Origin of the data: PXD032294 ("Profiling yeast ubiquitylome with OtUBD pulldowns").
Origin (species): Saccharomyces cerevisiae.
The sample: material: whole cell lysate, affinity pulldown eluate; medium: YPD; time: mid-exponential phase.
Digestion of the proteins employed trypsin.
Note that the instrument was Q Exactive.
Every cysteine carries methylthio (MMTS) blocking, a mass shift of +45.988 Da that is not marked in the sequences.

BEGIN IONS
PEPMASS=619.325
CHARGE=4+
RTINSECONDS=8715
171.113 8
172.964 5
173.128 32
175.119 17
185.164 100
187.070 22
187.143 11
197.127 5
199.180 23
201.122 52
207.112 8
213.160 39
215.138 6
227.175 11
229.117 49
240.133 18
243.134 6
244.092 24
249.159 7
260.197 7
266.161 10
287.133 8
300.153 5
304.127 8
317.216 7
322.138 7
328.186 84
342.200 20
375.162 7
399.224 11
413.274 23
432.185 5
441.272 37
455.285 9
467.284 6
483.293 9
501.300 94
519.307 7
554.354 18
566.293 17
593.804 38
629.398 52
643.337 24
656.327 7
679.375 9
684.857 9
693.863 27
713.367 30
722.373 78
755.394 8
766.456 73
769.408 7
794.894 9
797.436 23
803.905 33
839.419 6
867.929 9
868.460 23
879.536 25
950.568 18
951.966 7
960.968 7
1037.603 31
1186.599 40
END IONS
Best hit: LVDLIGEGAYGTVCSAIHKPSGIK (confidence 99%)
Modifications: only the fixed ones; Formula: C109H180N28O33S2; Theoretical neutral mass: 2473.2709 Da; Explained intensity: 87%; Cleavages seen: 19 of 23; Species: Saccharomyces cerevisiae; Order taken from the database: L1-V2, G6-E7, P20-S21, I23-K24
Fragment matches: 171.113: int(IG), 173.128: int(TV-CO), 185.164: a2, 187.070: int(GE), 199.180: int(LI-CO), 201.122: int(TV), 213.160: b2, 227.175: int(LI), 229.117: int(DL), 244.092: int(GEG), 260.197: y2, 266.161: int(HK), 300.153: int(IGE), 304.127: int(YGT-H2O), 317.216: y3, 322.138: int(YGT), 328.186: b3, 342.200: int(DLI), 399.224: int(DLIG), 413.274: a4, 441.272: b4, 467.284: y9-NH3(2+), 483.293: y5-H2O, 501.300: y5, 519.307: y10(2+), 554.354: b5, 593.804: y11(2+), 629.398: y6, 643.337: y12(2+), 684.857: y13-H2O(2+), 693.863: y13(2+), 713.367: y14-H2O(2+), 722.373: y14(2+), 766.456: y7, 794.894: y15-H2O(2+), 797.436: b8, 803.905: y15(2+), 839.419: y16(2+), 867.929: y17(2+), 879.536: y8, 950.568: y9, 951.966: y19-H2O(2+), 960.968: y19(2+), 1037.603: y10, 1186.599: y11